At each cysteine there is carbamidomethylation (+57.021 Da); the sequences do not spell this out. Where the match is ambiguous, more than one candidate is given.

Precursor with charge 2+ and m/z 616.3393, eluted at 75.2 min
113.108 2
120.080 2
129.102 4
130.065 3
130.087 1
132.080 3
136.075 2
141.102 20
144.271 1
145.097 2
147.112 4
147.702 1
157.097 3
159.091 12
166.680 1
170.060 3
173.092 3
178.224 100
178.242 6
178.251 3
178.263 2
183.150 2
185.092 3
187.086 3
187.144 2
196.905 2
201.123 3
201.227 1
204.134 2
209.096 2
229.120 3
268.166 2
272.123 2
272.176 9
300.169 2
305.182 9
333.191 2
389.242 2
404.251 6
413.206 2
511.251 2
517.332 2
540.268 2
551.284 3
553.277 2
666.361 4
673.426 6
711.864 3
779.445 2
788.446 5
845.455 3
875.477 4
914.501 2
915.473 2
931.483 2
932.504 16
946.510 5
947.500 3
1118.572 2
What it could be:
1. IWGSN[+0.9840]GVLVTGK	99%
Modifications: deamidation on N5
Elemental formula: C56H90N14O17
Theoretical neutral mass: 1230.6608 Da
Share of listed intensity explained: 31%
Cleavages seen: 10 of 11
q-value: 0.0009
Neutral mass: 1230.664 Da
Fragment annotation: 147.112 -> y1, 204.134 -> y2, 305.182 -> y3, 404.251 -> y4, 517.332 -> y5, 673.426 -> y7, 788.446 -> y8, 875.477 -> y9, 932.504 -> y10, 1118.572 -> y11, 300.169 -> b2, 129.102 -> y1-H2O, 130.087 -> y1-NH3, 914.501 -> y10-H2O, 915.473 -> y10-NH3, 551.284 -> y11-NH3²⁺, 272.176 -> a2, 272.123 -> int(N[+0.9840]GV), 159.091 -> imm. W

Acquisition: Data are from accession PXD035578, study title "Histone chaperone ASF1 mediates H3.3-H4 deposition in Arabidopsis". Sample source (organism): Arabidopsis thaliana. Recorded for this sample: strain: Col-0; method: IP-MS, 140 min gradient, Orbitrap. Cleavage enzyme: trypsin. Peptide fragmentation: HCD.